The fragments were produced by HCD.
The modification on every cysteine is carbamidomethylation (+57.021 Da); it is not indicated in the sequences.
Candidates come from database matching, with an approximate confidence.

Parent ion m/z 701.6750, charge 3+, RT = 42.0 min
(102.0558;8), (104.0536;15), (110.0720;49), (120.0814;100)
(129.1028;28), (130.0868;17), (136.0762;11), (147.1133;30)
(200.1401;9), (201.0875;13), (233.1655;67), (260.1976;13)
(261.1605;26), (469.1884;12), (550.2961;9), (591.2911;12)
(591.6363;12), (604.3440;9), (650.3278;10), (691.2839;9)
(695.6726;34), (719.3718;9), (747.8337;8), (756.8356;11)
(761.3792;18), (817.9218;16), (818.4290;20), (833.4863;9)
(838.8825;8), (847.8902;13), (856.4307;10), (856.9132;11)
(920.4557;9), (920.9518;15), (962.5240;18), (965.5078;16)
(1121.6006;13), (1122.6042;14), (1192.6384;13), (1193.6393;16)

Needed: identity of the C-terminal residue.
It is lysine (K).

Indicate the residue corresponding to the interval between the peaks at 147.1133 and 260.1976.
The distance between the peaks is 113.0843, which fits the residue mass of leucine or isoleucine (L/I), 113.0841.

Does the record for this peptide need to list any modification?
No modifications to list.

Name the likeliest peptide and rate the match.
EAMHIMGFSHEEILSMLK
Certainty: almost certain

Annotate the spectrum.
120.08	Imm-F
110.07	Imm-H
695.67	precursor-H2O+++
147.11	y1
129.10	y1-H2O
818.43	y14++ isotope
761.38	y13++
962.52	y8
130.09	y1-NH3
817.92	y14++
104.05	Imm-M
260.20	y2
847.89	b15-H2O++
201.09	b2
469.19	b4
756.84	b13++
833.49	y7
550.30	y9++
691.28	b12-H2O++
747.83	b13-H2O++
102.06	a1

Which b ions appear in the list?
b2, b4 and b13.

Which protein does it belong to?
Myosin-10 (MYH10, P35580), residues 331 to 348.

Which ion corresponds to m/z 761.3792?
The ion y13++ gives the peak at m/z 761.3792; it corresponds to the last 13 residues (MGFSHEEILSMLK), charge 2+.